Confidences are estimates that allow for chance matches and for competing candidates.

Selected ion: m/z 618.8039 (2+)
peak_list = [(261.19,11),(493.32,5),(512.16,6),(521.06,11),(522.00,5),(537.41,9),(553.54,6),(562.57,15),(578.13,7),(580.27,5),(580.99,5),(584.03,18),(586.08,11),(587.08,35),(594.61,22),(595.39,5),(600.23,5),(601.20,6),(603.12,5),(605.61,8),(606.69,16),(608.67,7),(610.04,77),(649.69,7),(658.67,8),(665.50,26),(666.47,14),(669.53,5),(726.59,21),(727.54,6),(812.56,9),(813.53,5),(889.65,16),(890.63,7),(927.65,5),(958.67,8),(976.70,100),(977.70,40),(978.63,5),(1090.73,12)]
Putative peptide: LM[Oxidation]SYGYM[Oxidation]LVK [99%]
Error: +0.2 ppm; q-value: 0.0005; Precursor neutral mass: 1235.593 Da; Stretches of unproven order: Y6-V9
Peak annotations:
b2	261.19
b4-H2O	493.32
y9^2+	562.57
prec-H2O^2+	610.04
y5	669.53
y6	726.59
y6 isotope	727.54
y7	889.65
y7 isotope	890.63
y8-H2O	958.67
y8	976.70
y8 isotope	977.70
b9	1090.73

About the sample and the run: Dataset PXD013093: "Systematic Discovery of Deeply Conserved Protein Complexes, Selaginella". The origin of the sample is Selaginella moellendorffii. Co-fractionation mass spectrometry of a native protein extract from the spike moss Selaginella moellendorffii to discover conserved protein complexes. One extract from green tissue was separated by size exclusion chromatography and by a triple-column ion exchange series, and each fraction was analysed by LC-MS/MS. Experimental condition: run type: fraction series; material: green tissue; extract: native protein extract, size exclusion chromatography; fraction: SEC fraction 23. The proteins were cleaved with trypsin. Analysis was carried out on Orbitrap Fusion Lumos. Expect fragment mass errors of up to 0.5 m/z.